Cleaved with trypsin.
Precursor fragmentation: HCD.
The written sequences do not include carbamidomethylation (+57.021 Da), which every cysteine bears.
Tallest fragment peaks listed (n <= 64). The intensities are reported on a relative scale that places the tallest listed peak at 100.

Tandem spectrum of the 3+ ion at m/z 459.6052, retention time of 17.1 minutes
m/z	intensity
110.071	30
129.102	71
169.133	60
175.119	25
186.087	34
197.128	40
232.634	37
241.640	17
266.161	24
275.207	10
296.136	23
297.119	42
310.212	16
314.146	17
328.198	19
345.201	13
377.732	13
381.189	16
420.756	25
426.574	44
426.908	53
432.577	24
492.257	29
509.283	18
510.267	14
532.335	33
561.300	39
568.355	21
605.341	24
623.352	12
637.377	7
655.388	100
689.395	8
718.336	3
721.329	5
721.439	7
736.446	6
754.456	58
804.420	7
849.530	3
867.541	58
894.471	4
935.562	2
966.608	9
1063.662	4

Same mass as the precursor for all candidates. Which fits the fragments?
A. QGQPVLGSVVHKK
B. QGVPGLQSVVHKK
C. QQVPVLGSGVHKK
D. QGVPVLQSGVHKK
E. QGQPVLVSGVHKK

E, QGQPVLVSGVHKK. Per candidate, the matched b and y ions number 11 for A, 2 for B, 4 for C, 5 for D and 14 for E.

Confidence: 99%
Fragment annotation: immonium H = 110.07; y1-H2O = 129.10; int. PV-CO = 169.13; b2 = 186.09; int. PV = 197.13; int. HK = 266.16; y2 = 275.21; b3-H2O = 296.14; b3-NH3 = 297.12; int. PVL = 310.21; b3 = 314.15; y6++ = 328.20; y7++ = 377.73; int. SGVH = 381.19; b5-H2O = 492.26; b5 = 510.27; y10++ = 532.34; y5 = 568.36; b6-H2O = 605.34; b6 = 623.35; y6-H2O = 637.38; y6 = 655.39; y7-H2O = 736.45; y7 = 754.46; y8-H2O = 849.53; y8 = 867.54; y9 = 966.61; y10 = 1063.66